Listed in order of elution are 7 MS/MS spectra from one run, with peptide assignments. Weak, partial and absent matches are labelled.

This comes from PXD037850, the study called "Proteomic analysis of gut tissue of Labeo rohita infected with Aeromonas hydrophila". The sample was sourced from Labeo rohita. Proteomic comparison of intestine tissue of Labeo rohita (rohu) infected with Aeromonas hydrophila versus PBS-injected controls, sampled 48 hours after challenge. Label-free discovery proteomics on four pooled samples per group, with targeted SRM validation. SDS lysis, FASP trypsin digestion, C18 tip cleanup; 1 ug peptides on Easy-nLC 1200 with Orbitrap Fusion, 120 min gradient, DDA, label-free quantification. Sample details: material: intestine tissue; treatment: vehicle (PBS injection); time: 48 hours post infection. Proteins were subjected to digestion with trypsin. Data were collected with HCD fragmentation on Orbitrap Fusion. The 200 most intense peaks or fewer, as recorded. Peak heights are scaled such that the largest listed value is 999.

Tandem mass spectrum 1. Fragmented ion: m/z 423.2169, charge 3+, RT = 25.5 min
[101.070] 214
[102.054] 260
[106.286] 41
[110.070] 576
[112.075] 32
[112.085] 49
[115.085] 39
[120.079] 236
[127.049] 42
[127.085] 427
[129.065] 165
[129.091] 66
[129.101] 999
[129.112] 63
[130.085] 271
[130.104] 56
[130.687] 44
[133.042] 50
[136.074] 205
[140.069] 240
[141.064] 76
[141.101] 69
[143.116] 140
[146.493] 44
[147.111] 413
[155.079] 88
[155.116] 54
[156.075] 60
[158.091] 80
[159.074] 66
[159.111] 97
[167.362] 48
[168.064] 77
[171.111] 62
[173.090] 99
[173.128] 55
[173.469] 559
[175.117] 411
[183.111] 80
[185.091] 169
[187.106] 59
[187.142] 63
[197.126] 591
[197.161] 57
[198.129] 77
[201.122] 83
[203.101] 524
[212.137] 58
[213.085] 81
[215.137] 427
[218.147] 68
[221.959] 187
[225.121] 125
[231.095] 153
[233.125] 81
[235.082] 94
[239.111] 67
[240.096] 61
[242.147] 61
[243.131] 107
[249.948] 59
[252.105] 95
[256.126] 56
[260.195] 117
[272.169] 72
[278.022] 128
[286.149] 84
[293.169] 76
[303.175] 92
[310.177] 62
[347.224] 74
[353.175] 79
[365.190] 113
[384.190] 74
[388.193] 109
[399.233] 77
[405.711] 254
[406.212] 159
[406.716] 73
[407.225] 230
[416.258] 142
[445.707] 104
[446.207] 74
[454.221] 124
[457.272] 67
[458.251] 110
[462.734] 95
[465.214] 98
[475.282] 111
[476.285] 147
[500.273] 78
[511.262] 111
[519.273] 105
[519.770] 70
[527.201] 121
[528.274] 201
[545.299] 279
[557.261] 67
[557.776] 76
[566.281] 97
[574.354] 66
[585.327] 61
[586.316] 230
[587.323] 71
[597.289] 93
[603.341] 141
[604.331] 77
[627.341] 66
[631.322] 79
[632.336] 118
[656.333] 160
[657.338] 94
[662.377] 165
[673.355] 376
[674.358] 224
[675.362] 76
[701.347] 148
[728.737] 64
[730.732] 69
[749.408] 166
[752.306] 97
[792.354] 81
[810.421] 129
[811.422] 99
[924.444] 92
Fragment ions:
m/z 175.117: y1 +R
m/z 303.175: y2 +Q
m/z 416.258: y3 +L
m/z 545.299: y4 +E
m/z 673.355: y5 +Q
m/z 810.421: y6 +H
m/z 405.711: y6 2+
m/z 462.734: y7 2+ +N
m/z 519.273: y8 2+ +L
m/z 231.095: b2 +TE
m/z 158.091: y1-NH3
m/z 286.149: y2-NH3
m/z 399.233: y3-NH3
m/z 528.274: y4-NH3
m/z 656.333: y5-NH3
m/z 454.221: y7-NH3 2+
m/z 213.085: b2-H2O
m/z 203.101: a2
m/z 365.190: int. LNH
m/z 101.070: Imm-Q
m/z 102.054: Imm-E
m/z 110.070: Imm-H
m/z 112.085: Imm-R-NH3
m/z 129.112: Imm-R
m/z 406.212: y6 2+ isotope
m/z 406.716: y6 2+ 2nd isotope
m/z 519.770: y8 2+ isotope
m/z 657.338: y5-NH3 isotope
m/z 674.358: y5 isotope
m/z 675.362: y5 2nd isotope
m/z 811.422: y6 isotope
What it could be:
- TELNHQELQR: 0.99
Formula: C52H86N18O19
Matched intensity: 32%
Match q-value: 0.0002
Observed mass: 1266.629 Da

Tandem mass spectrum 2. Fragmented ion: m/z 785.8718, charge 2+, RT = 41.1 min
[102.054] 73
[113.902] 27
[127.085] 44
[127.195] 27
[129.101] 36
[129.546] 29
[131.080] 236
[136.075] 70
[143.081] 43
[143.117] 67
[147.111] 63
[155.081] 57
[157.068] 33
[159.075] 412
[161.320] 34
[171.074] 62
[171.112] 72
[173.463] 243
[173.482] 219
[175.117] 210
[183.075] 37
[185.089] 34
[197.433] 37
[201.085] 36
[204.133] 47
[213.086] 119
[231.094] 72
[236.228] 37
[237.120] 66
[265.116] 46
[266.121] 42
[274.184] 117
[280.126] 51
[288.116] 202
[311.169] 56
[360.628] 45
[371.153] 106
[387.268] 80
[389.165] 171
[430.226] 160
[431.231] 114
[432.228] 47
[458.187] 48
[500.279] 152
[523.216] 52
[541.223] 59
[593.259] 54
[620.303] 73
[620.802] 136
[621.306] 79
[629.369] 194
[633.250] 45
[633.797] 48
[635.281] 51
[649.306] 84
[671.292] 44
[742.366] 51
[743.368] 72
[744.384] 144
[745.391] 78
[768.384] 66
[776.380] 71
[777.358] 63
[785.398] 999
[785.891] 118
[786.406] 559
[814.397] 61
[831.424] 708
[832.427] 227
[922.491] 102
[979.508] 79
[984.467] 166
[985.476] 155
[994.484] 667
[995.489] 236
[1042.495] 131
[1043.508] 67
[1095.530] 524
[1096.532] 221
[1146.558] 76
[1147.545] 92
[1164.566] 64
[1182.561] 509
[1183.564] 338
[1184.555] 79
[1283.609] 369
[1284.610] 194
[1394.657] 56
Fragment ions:
m/z 175.117: y1 +R
m/z 274.184: y2 +V
m/z 387.268: y3 +I
m/z 629.369: y5 +NQ
m/z 744.384: y6 +D
m/z 831.424: y7 +S
m/z 994.484: y8 +Y
m/z 1095.530: y9 +T
m/z 1182.561: y10 +S
m/z 1283.609: y11 +T
m/z 159.075: b2 +SA
m/z 288.116: b3 +E
m/z 389.165: b4 +T
m/z 814.397: y7-NH3
m/z 1164.566: y10-H2O
m/z 633.797: y11-NH3 2+
m/z 1394.657: y12-H2O
m/z 371.153: b4-H2O
m/z 458.187: b5-H2O
m/z 131.080: a2
m/z 777.358: precursor-NH3 2+
m/z 183.075: int. AE-H2O
m/z 201.085: int. AE
m/z 213.086: int. ET-H2O
m/z 231.094: int. ET
m/z 237.120: int. TY-CO
m/z 265.116: int. TY
m/z 102.054: Imm-E
m/z 136.075: Imm-Y
m/z 745.391: y6 isotope
m/z 832.427: y7 isotope
m/z 995.489: y8 isotope
m/z 1096.532: y9 isotope
m/z 1183.564: y10 isotope
m/z 1284.610: y11 isotope
What it could be:
- SAETSTYSDNQIVR: 0.99
Formula: C64H103N19O27
Matched intensity: 56%
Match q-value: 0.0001
Protein: Epiplakin-like protein (ROHU_003980, A0A498NQT4)
Observed mass: 1569.729 Da

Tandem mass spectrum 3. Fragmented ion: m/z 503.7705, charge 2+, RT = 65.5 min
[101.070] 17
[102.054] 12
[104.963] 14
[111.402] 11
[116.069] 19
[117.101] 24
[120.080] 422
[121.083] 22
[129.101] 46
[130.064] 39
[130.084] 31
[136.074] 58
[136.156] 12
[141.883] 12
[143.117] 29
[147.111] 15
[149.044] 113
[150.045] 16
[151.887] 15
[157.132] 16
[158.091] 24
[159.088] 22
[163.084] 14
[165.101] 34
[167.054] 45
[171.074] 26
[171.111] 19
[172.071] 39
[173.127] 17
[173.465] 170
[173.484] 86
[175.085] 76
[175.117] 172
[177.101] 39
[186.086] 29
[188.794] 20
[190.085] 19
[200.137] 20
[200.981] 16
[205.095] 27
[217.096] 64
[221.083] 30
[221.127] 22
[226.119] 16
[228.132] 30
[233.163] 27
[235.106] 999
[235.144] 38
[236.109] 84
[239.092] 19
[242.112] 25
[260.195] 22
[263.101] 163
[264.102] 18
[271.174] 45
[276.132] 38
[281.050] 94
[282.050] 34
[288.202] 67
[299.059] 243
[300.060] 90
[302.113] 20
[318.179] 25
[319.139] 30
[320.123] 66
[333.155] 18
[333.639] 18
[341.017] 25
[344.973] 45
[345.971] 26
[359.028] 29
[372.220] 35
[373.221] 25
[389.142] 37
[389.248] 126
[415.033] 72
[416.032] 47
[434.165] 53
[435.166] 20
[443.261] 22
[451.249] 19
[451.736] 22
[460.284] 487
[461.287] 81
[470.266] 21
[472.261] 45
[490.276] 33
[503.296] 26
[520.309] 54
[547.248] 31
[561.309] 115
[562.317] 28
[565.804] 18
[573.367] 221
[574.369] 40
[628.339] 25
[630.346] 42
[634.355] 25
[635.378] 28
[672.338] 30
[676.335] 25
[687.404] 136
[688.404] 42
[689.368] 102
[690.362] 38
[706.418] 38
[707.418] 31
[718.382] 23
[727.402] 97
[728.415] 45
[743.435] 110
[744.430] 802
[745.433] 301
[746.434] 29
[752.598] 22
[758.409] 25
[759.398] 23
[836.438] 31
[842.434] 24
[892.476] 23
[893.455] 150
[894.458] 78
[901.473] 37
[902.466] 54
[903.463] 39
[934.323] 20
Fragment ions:
m/z 175.117: y1 +R
m/z 288.202: y2 +L
m/z 389.248: y3 +T
m/z 460.284: y4 +A
m/z 573.367: y5 +I
m/z 687.404: y6 +N
m/z 744.430: y7 +G
m/z 263.101: b2 +DF
m/z 320.123: b3 +G
m/z 434.165: b4 +N
m/z 547.248: b5 +I
m/z 158.091: y1-NH3
m/z 271.174: y2-NH3
m/z 372.220: y3-NH3
m/z 443.261: y4-NH3
m/z 727.402: y7-NH3
m/z 302.113: b3-H2O
m/z 235.106: a2
m/z 172.071: int. GN
m/z 177.101: int. FG-CO
m/z 200.137: int. NI-CO
m/z 205.095: int. FG
m/z 228.132: int. NI
m/z 319.139: int. FGN
m/z 120.080: Imm-F
m/z 121.083: Imm-F isotope
m/z 236.109: a2 isotope
m/z 264.102: b2 isotope
m/z 435.166: b4 isotope
m/z 461.287: y4 isotope
m/z 574.369: y5 isotope
m/z 688.404: y6 isotope
m/z 745.433: y7 isotope
m/z 746.434: y7 2nd isotope
What it could be:
- DFGNIATLR: 0.99
Formula: C44H71N13O14
Matched intensity: 57%
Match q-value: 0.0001
Protein: Mimecan (ROHU_022966, A0A498MSQ5)
Observed mass: 1005.526 Da

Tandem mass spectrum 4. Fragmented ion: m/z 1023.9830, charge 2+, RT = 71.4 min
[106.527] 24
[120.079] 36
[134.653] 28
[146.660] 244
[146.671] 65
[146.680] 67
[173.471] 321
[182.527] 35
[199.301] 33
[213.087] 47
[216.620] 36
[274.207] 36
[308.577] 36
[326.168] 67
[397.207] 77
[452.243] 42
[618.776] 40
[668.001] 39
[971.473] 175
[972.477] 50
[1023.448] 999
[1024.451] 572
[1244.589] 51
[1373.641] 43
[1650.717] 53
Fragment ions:
m/z 971.473: y9
m/z 1244.589: y11 +C[+57.0215]L
m/z 1373.641: y12 +E
m/z 1650.717: y14 +NY
m/z 213.087: b2 +DP
m/z 326.168: b3 +L
m/z 397.207: b4 +A
m/z 972.477: y9 isotope
What it could be:
- DPLANYEC[+57.0215]LPSNVTDNPK: 0.90
Formula: C87H135N23O32S
Matched intensity: 18%
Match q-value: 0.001
Observed mass: 2045.951 Da

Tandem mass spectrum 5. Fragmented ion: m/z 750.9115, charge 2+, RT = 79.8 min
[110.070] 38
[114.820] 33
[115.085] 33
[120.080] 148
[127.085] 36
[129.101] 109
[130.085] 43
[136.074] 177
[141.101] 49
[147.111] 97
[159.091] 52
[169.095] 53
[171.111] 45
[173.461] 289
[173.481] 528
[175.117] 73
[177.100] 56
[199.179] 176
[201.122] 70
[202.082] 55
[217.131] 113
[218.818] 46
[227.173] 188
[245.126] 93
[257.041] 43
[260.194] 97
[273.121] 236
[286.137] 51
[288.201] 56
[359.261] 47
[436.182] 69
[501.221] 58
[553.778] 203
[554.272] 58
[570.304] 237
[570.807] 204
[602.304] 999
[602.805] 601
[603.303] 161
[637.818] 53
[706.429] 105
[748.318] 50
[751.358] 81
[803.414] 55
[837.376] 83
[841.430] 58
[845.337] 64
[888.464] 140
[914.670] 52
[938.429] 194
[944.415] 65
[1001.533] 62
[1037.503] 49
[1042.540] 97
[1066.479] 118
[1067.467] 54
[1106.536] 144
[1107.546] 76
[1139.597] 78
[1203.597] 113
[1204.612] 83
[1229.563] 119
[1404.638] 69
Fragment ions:
m/z 147.111: y1 +K
m/z 260.194: y2 +L
m/z 359.261: y3 +V
m/z 1106.536: y10
m/z 553.778: y10 2+
m/z 1203.597: y11 +P
m/z 602.304: y11 2+
m/z 637.818: y12 2+ +A
m/z 227.173: b2 +LL
m/z 129.101: y1-H2O
m/z 130.085: y1-NH3
m/z 1139.597: y11-CH4SO
m/z 570.304: y11-CH4SO 2+
m/z 199.179: a2
m/z 570.807: y11-CH4SO 2+ isotope
m/z 602.805: y11 2+ isotope
m/z 603.303: y11 2+ 2nd isotope
m/z 1107.546: y10 isotope
What it could be:
- LLAPPM[+15.9949]GTVMDVLK: 0.45
- LLAPPMGTVM[+15.9949]DVLK: 0.40
The site of the modification is ambiguous.
Protein: Transforming growth factor-beta-induced protein ig-h3 (ROHU_014466, A0A498NUS4)
Observed mass: 1499.808 Da

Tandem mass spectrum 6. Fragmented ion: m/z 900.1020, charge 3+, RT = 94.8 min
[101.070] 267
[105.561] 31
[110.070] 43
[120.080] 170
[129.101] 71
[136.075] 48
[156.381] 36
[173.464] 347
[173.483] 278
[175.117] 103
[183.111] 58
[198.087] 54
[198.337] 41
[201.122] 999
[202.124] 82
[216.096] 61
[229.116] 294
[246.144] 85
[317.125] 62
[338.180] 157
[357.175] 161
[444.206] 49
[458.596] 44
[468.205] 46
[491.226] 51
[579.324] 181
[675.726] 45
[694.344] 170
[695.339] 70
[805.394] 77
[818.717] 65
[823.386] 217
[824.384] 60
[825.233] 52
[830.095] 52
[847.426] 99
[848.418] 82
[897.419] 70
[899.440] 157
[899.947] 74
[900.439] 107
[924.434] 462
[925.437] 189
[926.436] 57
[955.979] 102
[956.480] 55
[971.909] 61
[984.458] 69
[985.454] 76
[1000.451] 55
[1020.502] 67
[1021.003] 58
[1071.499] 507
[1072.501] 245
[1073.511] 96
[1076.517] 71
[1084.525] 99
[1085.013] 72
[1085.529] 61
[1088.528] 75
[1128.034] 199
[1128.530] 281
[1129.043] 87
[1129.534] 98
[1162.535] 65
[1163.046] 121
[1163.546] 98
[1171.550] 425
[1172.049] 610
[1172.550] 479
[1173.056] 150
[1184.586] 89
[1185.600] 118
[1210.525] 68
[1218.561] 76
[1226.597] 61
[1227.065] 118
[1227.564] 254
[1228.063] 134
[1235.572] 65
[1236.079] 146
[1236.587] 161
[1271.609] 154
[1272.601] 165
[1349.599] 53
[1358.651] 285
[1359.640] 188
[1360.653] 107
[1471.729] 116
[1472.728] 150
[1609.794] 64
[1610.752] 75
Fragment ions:
m/z 175.117: y1 +R
m/z 338.180: y2 +Y
m/z 579.324: y4 +QI
m/z 694.344: y5 +D
m/z 823.386: y6 +E
m/z 924.434: y7 +T
m/z 1071.499: y8 +F
m/z 1184.586: y9 +L
m/z 1271.609: y10 +S
m/z 1358.651: y11 +S
m/z 1471.729: y12 +L
m/z 848.418: y14 2+ +SH
m/z 1084.525: y18 2+
m/z 1128.034: y19 2+ +S
m/z 1171.550: y20 2+ +S
m/z 1235.572: y21 2+ +Q
m/z 229.116: b2 +DL
m/z 357.175: b3 +Q
m/z 444.206: b4 +S
m/z 1162.535: y20-H2O 2+
m/z 1163.046: y20-NH3 2+
m/z 1227.065: y21-NH3 2+
m/z 985.454: b9-H2O
m/z 1210.525: b11-NH3
m/z 1610.752: b15-NH3
m/z 805.394: b15-H2O 2+
m/z 201.122: a2
m/z 198.087: int. QS-H2O
m/z 216.096: int. QS
m/z 101.070: Imm-Q
m/z 110.070: Imm-H
m/z 120.080: Imm-F
m/z 136.075: Imm-Y
m/z 202.124: a2 isotope
m/z 824.384: y6 isotope
m/z 925.437: y7 isotope
m/z 926.436: y7 2nd isotope
m/z 1072.501: y8 isotope
m/z 1073.511: y8 2nd isotope
m/z 1128.530: y19 2+ isotope
m/z 1163.546: y20-NH3 2+ isotope
m/z 1172.049: y20 2+ isotope
m/z 1172.550: y20 2+ 2nd isotope
m/z 1173.056: y20 2+ 3rd isotope
m/z 1185.600: y9 isotope
m/z 1227.564: y21-NH3 2+ isotope
m/z 1228.063: y21-NH3 2+ 2nd isotope
m/z 1236.079: y21 2+ isotope
m/z 1236.587: y21 2+ 2nd isotope
m/z 1472.728: y12 isotope
What it could be:
- DLQSSEELTSHLSSLFTEDQIYR: 0.99
Formula: C116H180N30O44
Matched intensity: 72%
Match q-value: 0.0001
Observed mass: 2697.284 Da

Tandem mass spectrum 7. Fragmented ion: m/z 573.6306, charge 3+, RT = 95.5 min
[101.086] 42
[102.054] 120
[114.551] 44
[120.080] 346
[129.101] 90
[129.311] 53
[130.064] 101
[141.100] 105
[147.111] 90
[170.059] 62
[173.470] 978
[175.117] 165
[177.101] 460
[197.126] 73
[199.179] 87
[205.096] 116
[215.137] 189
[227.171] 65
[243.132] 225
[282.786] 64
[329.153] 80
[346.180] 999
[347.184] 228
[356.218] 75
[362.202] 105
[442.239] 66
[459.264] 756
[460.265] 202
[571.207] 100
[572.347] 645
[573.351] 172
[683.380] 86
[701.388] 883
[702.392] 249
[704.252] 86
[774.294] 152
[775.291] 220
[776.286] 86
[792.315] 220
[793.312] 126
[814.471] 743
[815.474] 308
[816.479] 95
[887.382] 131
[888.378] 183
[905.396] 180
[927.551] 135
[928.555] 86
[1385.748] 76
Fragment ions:
m/z 175.117: y1 +R
m/z 346.180: y3 +GN
m/z 459.264: y4 +L
m/z 701.388: y6 +EL
m/z 814.471: y7 +I
m/z 927.551: y8 +I
m/z 205.096: b2 +GF
m/z 792.315: b8
m/z 905.396: b9 +I
m/z 329.153: y3-NH3
m/z 442.239: y4-NH3
m/z 683.380: y6-H2O
m/z 704.252: b7-NH3
m/z 774.294: b8-H2O
m/z 775.291: b8-NH3
m/z 887.382: b9-H2O
m/z 888.378: b9-NH3
m/z 177.101: a2
m/z 215.137: int. IE-CO
m/z 243.132: int. IE
m/z 356.218: int. IIE
m/z 102.054: Imm-E
m/z 120.080: Imm-F
m/z 347.184: y3 isotope
m/z 460.265: y4 isotope
m/z 702.392: y6 isotope
m/z 793.312: b8 isotope
m/z 815.474: y7 isotope
m/z 816.479: y7 2nd isotope
m/z 928.555: y8 isotope
What it could be:
- GFGTDENAIIELLGNR: 0.90
Formula: C74H119N21O26
Matched intensity: 72%
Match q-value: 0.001
Observed mass: 1717.870 Da